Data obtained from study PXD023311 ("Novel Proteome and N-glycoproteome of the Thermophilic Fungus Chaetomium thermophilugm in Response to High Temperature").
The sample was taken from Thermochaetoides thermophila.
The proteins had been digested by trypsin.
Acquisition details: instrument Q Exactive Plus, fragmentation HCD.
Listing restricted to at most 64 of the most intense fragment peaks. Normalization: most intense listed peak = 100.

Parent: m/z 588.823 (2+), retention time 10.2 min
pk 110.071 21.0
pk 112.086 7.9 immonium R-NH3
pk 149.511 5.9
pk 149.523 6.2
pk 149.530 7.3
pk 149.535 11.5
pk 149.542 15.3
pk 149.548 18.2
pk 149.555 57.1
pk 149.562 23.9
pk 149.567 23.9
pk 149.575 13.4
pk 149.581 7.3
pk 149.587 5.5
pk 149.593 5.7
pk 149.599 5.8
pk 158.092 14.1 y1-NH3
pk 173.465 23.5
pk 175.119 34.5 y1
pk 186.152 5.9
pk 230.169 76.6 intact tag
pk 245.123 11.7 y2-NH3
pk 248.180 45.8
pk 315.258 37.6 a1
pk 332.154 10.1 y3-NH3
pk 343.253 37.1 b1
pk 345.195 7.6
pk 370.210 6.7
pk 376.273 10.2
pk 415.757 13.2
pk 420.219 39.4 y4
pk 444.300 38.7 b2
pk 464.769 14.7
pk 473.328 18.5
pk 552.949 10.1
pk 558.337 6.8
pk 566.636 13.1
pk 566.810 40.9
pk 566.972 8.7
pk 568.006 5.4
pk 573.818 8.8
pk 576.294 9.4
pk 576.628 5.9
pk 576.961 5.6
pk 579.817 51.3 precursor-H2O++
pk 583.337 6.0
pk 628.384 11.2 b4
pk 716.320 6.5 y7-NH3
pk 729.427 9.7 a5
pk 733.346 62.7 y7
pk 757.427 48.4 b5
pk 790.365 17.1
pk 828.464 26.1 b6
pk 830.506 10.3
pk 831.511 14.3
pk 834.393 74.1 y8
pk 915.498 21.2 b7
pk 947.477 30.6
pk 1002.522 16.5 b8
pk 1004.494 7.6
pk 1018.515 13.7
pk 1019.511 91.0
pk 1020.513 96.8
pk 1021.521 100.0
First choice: (+229.16)-ITPSEASSR (almost certain)
Share of listed intensity explained: 42%
Cleavages seen: 7 of 8
From protein: Ubiquitin carboxyl-terminal hydrolase-like protein (CTHT_0026420, G0S6J3)
Organism: Chaetomium thermophilum
Neutral mass: 1175.631 Da